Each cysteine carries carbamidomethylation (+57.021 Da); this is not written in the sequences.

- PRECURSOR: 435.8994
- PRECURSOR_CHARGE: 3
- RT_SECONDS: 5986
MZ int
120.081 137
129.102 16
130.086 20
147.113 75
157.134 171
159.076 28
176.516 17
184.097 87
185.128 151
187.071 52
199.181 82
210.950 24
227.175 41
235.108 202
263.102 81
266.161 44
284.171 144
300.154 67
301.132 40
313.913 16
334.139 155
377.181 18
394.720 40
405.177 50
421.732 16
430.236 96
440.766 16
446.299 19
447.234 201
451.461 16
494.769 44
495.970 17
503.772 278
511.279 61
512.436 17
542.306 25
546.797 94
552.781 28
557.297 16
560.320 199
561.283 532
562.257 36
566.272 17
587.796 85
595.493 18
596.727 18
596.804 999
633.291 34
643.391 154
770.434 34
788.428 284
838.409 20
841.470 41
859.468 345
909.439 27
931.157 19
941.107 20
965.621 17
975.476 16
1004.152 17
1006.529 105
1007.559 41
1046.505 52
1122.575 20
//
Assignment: IADFAK(succ)LYHK, firm, 99%
Modifications: succinylation on K6
Molecular formula: C62H92N14O17
Calculated mass: 1304.6765 Da
Precursor mass error: -0.1 ppm
Explained intensity: 79%
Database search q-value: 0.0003
Source protein: Aconitate hydratase, mitochondrial (ACO1, P19414)
Residues: 311-320
Taxon: Saccharomyces cerevisiae
Stretches of unproven order: F4-A5
What each peak is: F immonium at 120.081, y1-H2O at 129.102, y1-NH3 at 130.086, y1 at 147.113, a2 at 157.134, internal AD-CO at 159.076, b2 at 185.128, internal AD at 187.071, internal DF-CO at 235.108, internal DF at 263.102, y2-H2O at 266.161, y2 at 284.171, b3 at 300.154, internal YH at 301.132, internal ADF at 334.139, y5++ at 394.720, internal ADFA at 405.177, b7++ at 430.236, y3 at 447.234, y7++ at 503.772, y4-H2O at 542.306, y8-NH3++ at 552.781, y4 at 560.320, y8++ at 561.283, y9-H2O++ at 587.796, y9++ at 596.804, y5 at 788.428, b7 at 859.468, y7 at 1006.529

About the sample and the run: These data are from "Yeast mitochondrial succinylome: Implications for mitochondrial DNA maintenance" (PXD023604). The sample material stems from Saccharomyces cerevisiae. Conditions of this sample: material: mitochondria (mitoplasts); genotype: wild type; extract: anti-succinyllysine enrichment. The protein sample was treated with trypsin for digestion. Measured on LTQ Orbitrap Elite (HCD).